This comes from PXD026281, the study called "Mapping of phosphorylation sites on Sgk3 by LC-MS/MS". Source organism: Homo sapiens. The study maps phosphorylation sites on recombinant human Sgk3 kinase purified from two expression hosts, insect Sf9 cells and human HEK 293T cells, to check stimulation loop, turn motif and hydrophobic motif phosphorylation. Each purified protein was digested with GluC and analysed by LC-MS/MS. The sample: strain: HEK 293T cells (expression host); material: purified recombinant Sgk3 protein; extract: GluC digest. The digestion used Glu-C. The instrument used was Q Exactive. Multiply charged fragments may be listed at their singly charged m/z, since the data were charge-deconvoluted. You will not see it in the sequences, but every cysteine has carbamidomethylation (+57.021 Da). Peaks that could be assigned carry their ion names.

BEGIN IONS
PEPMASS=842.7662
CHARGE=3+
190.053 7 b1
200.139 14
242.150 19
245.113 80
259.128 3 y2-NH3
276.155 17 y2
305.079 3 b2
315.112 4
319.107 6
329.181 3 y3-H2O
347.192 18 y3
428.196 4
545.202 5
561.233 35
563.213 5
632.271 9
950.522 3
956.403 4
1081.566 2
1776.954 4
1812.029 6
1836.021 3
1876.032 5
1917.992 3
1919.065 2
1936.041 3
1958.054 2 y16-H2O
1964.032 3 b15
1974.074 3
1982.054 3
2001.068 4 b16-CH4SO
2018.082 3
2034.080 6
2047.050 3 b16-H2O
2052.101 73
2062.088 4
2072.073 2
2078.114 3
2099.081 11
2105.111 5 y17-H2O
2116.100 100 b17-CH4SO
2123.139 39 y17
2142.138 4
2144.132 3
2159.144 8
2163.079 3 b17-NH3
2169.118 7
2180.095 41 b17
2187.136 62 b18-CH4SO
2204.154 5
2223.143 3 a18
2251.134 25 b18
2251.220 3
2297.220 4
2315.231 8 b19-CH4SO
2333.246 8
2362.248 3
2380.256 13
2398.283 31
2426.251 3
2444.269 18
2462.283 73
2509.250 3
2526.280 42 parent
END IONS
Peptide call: [+42.0106]-M[+15.9949]DVFLM[+15.9949]IRRHKTTIFTDAKE
Est. probability: 90%
Chemical formula: C111H180N30O33S2
Calculated monoisotopic mass: 2525.2771 Da
Precursor error: -0.1 ppm
Protein match: Elongin-B (ELOB, Q15370)
Position in protein: 1-20
Species: Homo sapiens
Neutral mass: 2525.277 Da